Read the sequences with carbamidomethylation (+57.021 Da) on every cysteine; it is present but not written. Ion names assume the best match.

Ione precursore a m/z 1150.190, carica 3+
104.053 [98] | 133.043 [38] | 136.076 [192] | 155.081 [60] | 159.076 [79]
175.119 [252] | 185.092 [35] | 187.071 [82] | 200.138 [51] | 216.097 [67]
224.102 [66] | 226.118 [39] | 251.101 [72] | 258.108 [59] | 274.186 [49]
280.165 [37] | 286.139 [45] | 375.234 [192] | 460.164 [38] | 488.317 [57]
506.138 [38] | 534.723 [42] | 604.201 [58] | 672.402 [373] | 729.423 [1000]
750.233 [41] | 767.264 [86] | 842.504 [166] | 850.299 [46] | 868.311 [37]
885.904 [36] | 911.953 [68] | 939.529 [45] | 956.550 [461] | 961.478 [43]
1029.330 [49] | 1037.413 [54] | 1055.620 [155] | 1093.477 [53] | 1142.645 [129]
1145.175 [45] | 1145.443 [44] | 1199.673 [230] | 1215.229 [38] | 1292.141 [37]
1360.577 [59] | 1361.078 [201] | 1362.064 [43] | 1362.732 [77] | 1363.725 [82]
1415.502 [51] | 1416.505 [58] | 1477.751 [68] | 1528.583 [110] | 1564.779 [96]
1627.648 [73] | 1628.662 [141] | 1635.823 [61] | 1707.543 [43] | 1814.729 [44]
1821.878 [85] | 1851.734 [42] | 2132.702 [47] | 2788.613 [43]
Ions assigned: y7 729.423; y9 956.550; y6 672.402; y1 175.119; y12 1199.673; immonium Y 136.076; y3 375.234; y8 842.504; y10 1055.620; b15 iso1 1628.662; y11 1142.645; b14 1528.583; immonium M 104.053; y15 1564.779; b7 767.264; y18 1821.878; b2 187.071; y13 iso1 1363.725; a2 159.076; y13 1362.732; b15 1627.648; y14 1477.751; int. TN 216.097; y16 1635.823; int. GP 155.081; int. GEA 258.108; b6 604.201; b13 iso1 1416.505; y4 488.317; b13 1415.502; y2 274.186; b8-18 850.299; int. VGE 286.139; y9-17 939.529; b7-17 750.233; immonium C(cam) 133.043; b8 868.311; int. PS 185.092
Peptide: ADMNGDYTCTATNIVGEASDYGSVNIGPSLTVR [high, 99%]
Modifications: only the fixed ones
Molecular formula: C143H226N40O55S2
Monoisotopic mass: 3447.5559 Da
Share of listed intensity explained: 79%
Backbone bonds with an ion: 22 of 32
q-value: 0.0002
Observed mass: 3447.548 Da

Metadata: The sample material stems from Brugia malayi. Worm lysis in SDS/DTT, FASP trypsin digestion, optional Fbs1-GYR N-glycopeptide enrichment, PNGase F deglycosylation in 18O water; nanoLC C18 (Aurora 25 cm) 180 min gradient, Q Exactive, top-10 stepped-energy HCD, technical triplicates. Recorded for this sample: material: whole worms; time: adult male; treatment: PNGase F deglycosylation in 18O water; extract: total tryptic peptides (no enrichment). The protease here was trypsin. For these measurements the instrument was Q Exactive.